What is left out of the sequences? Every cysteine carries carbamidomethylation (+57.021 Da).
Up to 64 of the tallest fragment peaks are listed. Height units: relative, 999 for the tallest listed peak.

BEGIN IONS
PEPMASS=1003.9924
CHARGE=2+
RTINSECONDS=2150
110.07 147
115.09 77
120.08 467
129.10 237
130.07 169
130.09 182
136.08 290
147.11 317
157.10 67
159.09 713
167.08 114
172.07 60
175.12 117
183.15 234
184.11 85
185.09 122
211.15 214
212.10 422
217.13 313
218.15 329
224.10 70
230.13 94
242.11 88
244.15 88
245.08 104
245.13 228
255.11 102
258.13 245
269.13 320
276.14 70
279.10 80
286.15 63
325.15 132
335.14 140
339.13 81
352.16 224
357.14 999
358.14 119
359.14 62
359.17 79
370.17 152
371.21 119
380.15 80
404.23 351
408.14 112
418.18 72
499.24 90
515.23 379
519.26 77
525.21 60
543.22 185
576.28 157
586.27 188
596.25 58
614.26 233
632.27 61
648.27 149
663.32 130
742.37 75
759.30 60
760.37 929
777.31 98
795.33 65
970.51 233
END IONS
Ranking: {"FPNGTYDEIPIPSGDWAK": 0.98}
PTMs: none
Calculated mass: 2005.9422 Da
Precursor error: +14.0 ppm
Cleavages seen: 11 of 17
From protein: Deltamethrin resistance protein prag01 domain-containing protein (CSKR_201396, A0A8T1MQ74)
Residues: 35-52
Protein's organism: Clonorchis sinensis
Precursor neutral mass: 2005.970 Da
Residues whose order the peaks leave open: F1-P2, G4-D7, E8-I9, P10-I11
Explained peaks: 357.14 = internal PSGD; 760.37 = y7; 159.09 = immonium W; 120.08 = immonium F; 212.10 = internal PN; 404.23 = y3; 218.15 = y2; 269.13 = internal PNG; 147.11 = y1; 217.13 = a2; 136.08 = immonium Y; 258.13 = internal WA; 129.10 = y1-18; 183.15 = internal IP-28; 614.26 = internal PSGDWA; 970.51 = y9; 245.13 = b2; 211.15 = internal IP; 543.22 = internal PSGDW; 130.09 = y1-17; 576.28 = y5; 370.17 = internal PNGT; 648.27 = internal PNGTYD; 663.32 = y6; 185.09 = internal PS; 167.08 = internal PS-18; 408.14 = internal YDE; 245.08 = internal DE; 230.13 = internal WA-28; 499.24 = b5-18; 242.11 = internal PSG; 184.11 = internal PN-28; 279.10 = internal YD; 380.15 = internal TYD; 359.17 = b3; 519.26 = y4; 224.10 = internal PSG-18; 157.10 = internal PS-28; 795.33 = b7; 359.14 = internal GDW; 172.07 = internal NG

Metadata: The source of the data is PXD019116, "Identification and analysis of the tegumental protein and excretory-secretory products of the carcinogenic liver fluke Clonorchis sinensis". Species listed for the study: Rattus norvegicus and Clonorchis sinensis. The sample: time: adult stage. Digestion was done with trypsin. Mass spectrometer: LTQ Orbitrap Elite.